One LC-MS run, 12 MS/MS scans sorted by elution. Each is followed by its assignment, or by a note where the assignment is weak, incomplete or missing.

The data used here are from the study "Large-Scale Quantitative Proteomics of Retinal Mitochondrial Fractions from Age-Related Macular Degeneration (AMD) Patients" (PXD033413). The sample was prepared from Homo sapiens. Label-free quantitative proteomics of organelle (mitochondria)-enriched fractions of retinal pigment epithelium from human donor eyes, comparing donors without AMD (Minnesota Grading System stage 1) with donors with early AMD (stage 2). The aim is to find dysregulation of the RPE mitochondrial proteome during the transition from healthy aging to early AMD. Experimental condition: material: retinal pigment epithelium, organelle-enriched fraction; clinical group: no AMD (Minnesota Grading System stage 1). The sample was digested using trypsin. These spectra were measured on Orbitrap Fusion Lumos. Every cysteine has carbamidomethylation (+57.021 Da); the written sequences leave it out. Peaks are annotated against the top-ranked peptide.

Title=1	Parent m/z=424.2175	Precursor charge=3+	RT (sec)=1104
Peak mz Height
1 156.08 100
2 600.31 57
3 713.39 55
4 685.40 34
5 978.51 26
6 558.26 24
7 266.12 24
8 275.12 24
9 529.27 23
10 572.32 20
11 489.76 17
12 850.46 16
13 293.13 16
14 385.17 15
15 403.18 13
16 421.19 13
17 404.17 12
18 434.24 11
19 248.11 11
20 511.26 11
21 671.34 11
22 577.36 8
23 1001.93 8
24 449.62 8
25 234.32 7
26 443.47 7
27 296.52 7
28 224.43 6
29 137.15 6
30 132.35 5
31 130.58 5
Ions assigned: 156.08 y1; 266.12 int. HQ; 275.12 y2-H2O; 293.13 y2; 403.18 y3-H2O; 404.17 y3-NH3; 421.19 y3; 489.76 b9(2+); 511.26 b5-H2O; 529.27 b5; 558.26 y4; 572.32 a6; 600.31 b6; 671.34 y5; 685.40 a7; 713.39 b7; 850.46 b8; 978.51 b9
Peptide call: RPSSTALHQHH [0.99]
PTMs: none | Protein match: LIM domain-containing protein 1 (LIMD1, Q9UGP4) | Organism: Homo sapiens | Residues the ladder does not order: R1-T5

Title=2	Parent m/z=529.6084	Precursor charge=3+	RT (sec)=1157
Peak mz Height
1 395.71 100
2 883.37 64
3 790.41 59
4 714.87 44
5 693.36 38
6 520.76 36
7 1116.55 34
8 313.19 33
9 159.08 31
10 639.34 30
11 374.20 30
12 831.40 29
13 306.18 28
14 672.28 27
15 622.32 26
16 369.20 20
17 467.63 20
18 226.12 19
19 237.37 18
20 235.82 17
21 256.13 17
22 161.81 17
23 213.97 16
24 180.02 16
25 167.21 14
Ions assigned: 159.08 b2; 256.13 b3; 313.19 int. PSK; 395.71 y8(2+); 622.32 y6; 639.34 b7; 693.36 y7; 714.87 y15(2+); 790.41 y8; 1116.55 y12
Peptide call: ASPSKPASAPASR(cit)SGSK [0.35]; alternatively anything else [0.65]

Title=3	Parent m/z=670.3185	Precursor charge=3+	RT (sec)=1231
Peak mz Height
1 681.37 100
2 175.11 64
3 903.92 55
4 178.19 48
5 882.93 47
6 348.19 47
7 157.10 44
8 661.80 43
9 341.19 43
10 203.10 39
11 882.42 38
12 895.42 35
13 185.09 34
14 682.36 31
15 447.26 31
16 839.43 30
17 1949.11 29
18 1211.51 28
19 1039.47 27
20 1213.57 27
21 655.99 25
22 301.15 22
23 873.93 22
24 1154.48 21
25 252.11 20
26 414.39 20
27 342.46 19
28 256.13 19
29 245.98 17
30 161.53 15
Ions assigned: 175.11 a2; 185.09 b2-H2O; 203.10 b2; 256.13 b3-H2O; 301.15 int. VSGG; 341.19 y7(2+); 348.19 y4; 447.26 y5; 681.37 y7; 839.43 y9; 895.42 y18-NH3(2+); 903.92 y18(2+); 1213.57 y13
Peptide call: TTANRN(deam)HTDSAGTPHVSGGK [0.55]; alternatively TTAN(deam)RNHTDSAGTPHVSGGK [0.35]
Protein match: Sickle tail protein homolog (KIAA1217, Q5T5P2) | Organism: Homo sapiens

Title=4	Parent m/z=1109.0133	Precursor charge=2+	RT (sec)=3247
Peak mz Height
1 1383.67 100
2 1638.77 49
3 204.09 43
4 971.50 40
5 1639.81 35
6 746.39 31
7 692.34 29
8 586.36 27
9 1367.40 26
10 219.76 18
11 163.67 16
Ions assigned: 586.36 y6; 692.34 y16(2+); 746.39 y7; 971.50 y10; 1383.67 y16; 1638.77 y19
Peptide call: SSFGAEPSAPGGGGSPGACPALGTK [0.60]; alternatively anything else [0.40]

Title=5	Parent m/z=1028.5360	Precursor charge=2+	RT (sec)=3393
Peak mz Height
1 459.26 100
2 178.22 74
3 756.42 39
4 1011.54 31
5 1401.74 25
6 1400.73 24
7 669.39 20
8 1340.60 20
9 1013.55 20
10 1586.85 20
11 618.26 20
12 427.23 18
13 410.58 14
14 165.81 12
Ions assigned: 459.26 y5; 669.39 y7; 756.42 y8; 1013.55 y11; 1400.73 y15; 1401.74 y15 iso1; 1586.85 y17
Peptide call: TPN(deam)RSVSSNVASVSPIPAGSK [0.80]; alternatively TPNRSVSSN(deam)VASVSPIPAGSK [0.10]
Protein match: Cytoplasmic dynein 1 light intermediate chain 1 (DYNC1LI1, Q9Y6G9) | Organism: Homo sapiens

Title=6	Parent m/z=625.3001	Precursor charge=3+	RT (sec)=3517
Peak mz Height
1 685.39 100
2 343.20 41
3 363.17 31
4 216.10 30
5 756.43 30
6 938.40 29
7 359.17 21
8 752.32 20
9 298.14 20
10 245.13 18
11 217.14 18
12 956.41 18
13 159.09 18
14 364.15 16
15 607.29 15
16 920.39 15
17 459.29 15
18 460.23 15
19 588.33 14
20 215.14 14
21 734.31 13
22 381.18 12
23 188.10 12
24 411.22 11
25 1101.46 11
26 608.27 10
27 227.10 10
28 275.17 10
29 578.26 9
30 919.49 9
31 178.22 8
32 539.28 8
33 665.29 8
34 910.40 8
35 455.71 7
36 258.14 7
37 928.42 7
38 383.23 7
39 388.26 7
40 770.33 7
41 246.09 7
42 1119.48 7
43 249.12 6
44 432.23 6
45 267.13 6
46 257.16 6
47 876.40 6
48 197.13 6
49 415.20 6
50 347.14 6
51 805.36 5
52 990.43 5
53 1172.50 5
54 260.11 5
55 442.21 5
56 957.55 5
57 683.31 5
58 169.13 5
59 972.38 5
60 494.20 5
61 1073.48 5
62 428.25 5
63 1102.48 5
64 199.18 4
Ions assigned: 359.17 y6(2+); 455.71 y8-H2O(2+); 578.26 y10-NH3(2+); 910.40 y8-H2O; 928.42 y8
Peptide call: ATSPKDTFPPNHMSNTK with an M+1 precursor [0.50]; alternatively anything else [0.50]

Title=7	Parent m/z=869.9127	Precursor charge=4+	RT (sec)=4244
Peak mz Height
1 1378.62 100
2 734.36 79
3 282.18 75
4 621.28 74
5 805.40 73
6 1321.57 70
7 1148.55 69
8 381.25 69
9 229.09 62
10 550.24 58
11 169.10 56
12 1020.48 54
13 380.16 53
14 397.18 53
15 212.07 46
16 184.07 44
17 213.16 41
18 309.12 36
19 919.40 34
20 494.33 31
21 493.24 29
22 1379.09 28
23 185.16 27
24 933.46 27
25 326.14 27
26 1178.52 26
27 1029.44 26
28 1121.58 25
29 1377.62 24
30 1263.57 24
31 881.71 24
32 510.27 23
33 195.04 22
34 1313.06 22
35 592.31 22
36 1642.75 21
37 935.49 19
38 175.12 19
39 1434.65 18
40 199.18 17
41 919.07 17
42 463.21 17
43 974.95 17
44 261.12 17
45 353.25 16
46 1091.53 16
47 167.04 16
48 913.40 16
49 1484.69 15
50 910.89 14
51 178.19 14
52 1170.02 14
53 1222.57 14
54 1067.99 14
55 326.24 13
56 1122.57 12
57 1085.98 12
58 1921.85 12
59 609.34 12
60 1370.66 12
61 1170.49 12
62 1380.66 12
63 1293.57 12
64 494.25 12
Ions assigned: 169.10 int. PA; 175.12 y1; 185.16 int. IV-CO; 212.07 b2-NH3; 213.16 int. IV; 229.09 b2; 282.18 int. PAI; 309.12 b3-NH3; 326.14 b3; 326.24 int. IVI; 380.16 b4-NH3; 381.25 int. PAIV; 397.18 b4; 463.21 y3; 493.24 b5-NH3; 494.33 int. PAIVI; 510.27 b5; 550.24 y4; 592.31 b6-NH3; 609.34 b6; 621.28 y5; 734.36 y6; 805.40 y7; 919.07 y25(3+); 919.40 y25(3+) iso1; 933.46 y8; 1020.48 y9; 1029.44 y18(2+); 1085.98 y19(2+); 1091.53 y10; 1121.58 b11; 1148.55 y11; 1170.02 y21-NH3(2+); 1178.52 y21(2+); 1263.57 y12; 1313.06 y24-NH3(2+); 1321.57 y24(2+); 1377.62 y13; 1434.65 y26(2+); 1642.75 y15
Peptide call: NNPAIVIIGNN(deam)GQIHYDHQNDGASQALASCQR [0.80]; alternatively NNPAIVIIGN(deam)NGQIHYDHQNDGASQALASCQR [0.15]
Too few site-determining ions to place the modification firmly.
Protein match: Protein ERGIC-53 (LMAN1, P49257) | Organism: Homo sapiens

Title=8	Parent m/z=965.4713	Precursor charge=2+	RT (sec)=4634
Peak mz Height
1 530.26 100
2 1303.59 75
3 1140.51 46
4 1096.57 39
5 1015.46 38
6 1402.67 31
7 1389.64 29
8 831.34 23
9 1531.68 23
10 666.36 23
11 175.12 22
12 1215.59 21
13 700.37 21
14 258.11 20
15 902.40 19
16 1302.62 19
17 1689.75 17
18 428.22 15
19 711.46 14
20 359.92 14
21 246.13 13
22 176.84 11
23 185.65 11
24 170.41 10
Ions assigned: 175.12 y1; 258.11 int. QE; 428.22 b4; 530.26 y4; 831.34 y7; 902.40 y8; 1015.46 y9; 1215.59 y11; 1302.62 y12; 1389.64 y13
Peptide call: AVQELSSSILAGEDPEER [0.99]
PTMs: none | Protein match: Presenilin-1 (PSEN1, P49768) | Organism: Homo sapiens | Residues the ladder does not order: A1-E4, S8-I9, G12-D14, P15-E17

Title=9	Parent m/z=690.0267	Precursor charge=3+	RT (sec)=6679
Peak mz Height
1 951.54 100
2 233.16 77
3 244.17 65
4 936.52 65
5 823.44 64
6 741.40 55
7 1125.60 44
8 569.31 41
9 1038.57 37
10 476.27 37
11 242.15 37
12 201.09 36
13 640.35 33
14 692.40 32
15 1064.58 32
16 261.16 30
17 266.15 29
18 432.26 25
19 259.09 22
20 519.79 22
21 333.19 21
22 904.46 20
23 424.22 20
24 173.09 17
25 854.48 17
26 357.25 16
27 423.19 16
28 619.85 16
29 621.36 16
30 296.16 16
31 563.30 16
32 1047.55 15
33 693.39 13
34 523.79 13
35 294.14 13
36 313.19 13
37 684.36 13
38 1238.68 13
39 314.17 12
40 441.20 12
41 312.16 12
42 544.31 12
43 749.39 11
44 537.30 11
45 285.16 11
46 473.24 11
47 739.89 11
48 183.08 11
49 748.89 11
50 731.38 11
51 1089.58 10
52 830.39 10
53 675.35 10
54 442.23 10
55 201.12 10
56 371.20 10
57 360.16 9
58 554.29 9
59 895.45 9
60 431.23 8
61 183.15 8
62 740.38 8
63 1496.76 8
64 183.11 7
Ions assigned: 173.09 int. TA; 183.11 int. T(-h2o)V; 201.12 int. LS; 233.16 a2; 259.09 int. EE; 261.16 b2; 285.16 y5(2+); 294.14 int. ET(-h2o)V-H2O; 312.16 int. ET(-h2o)V; 333.19 y3; 360.16 int. FET(-h2o); 371.20 y7(2+); 432.26 y4; 473.24 b4; 476.27 y9(2+); 519.79 y10(2+); 554.29 b5-H2O; 563.30 y11(2+); 569.31 y5; 619.85 y12(2+); 640.35 y6; 684.36 y13(2+); 739.89 y14-H2O(2+); 740.38 y14-NH3(2+); 741.40 y7; 748.89 y14(2+); 749.39 y14(2+) iso1; 830.39 b7; 854.48 y8; 904.46 y17(2+); 951.54 y9; 1038.57 y10; 1125.60 y11; 1238.68 y12; 1496.76 y14
Peptide call: LFET(-h2o)VEELSSPLTAHVTGR [0.60]; alternatively LFE(-h2o)TVEELSSPLTAHVTGR [0.25]; alternatively anything else [0.15]
Too few site-determining ions to place the modification firmly.
Protein match: Retinoid isomerohydrolase (RPE65, Q16518) | Organism: Homo sapiens

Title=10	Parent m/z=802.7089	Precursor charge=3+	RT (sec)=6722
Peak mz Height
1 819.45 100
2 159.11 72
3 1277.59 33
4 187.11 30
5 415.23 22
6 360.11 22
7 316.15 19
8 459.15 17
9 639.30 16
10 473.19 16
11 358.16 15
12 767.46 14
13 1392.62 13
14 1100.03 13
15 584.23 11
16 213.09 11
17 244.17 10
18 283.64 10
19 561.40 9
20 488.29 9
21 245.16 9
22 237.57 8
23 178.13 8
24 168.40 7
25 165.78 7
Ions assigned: 159.11 a2; 187.11 b2; 213.09 int. DP; 244.17 y2; 316.15 b3; 358.16 int. ELD; 459.15 int. DPDM; 473.19 int. ELDD; 488.29 y4; 639.30 y11(2+); 819.45 y7; 1277.59 y11; 1392.62 y12
Peptide call: SVELDDELLDPDMDPPHPFPK [0.90]
PTMs: none | Protein match: H(+)/Cl(-) exchange transporter 7 (CLCN7, P51798) | Organism: Homo sapiens | Residues the ladder does not order: S1-V2, L4-L9, P11-D14, P15-H17, P18-F19, P20-K21

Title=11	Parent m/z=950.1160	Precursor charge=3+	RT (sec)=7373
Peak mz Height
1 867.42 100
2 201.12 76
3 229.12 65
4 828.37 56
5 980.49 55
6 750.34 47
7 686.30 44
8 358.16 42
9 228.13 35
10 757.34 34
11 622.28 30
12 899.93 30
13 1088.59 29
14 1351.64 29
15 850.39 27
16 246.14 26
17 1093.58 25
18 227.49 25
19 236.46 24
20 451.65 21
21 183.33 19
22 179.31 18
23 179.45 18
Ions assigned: 201.12 a2; 228.13 y2-H2O; 229.12 b2; 246.14 y2; 358.16 b3; 622.28 int. PHCNL; 686.30 b7; 750.34 int. PHCNLQ; 828.37 b9; 850.39 y7-NH3; 867.42 y7; 980.49 y8; 1093.58 y9
Peptide call: DLEAADAAALQAGNGEEEILPHCNLQV [0.90]
PTMs: only the fixed ones | Protein match: Retinol dehydrogenase 10 (RDH10, Q8IZV5) | Organism: Homo sapiens | Residues the ladder does not order: D1-L2, A4-A7, L10-E18, P21-L25, Q26-V27

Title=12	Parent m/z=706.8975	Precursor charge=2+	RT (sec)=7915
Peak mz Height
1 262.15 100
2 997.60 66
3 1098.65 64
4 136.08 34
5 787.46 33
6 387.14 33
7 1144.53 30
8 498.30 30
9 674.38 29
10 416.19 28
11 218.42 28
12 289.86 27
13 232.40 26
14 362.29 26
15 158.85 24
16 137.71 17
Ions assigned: 262.15 y2; 416.19 b3; 674.38 y6; 787.46 y7; 997.60 y9; 1098.65 y10
Peptide call: QWTPLIILAN(deam)SR [0.90]
PTMs: deamidation on N10 | Protein match: Diacylglycerol kinase epsilon (DGKE, P52429) | Organism: Homo sapiens | Residues the ladder does not order: Q1-W2, P4-L5, I7-N10, S11-R12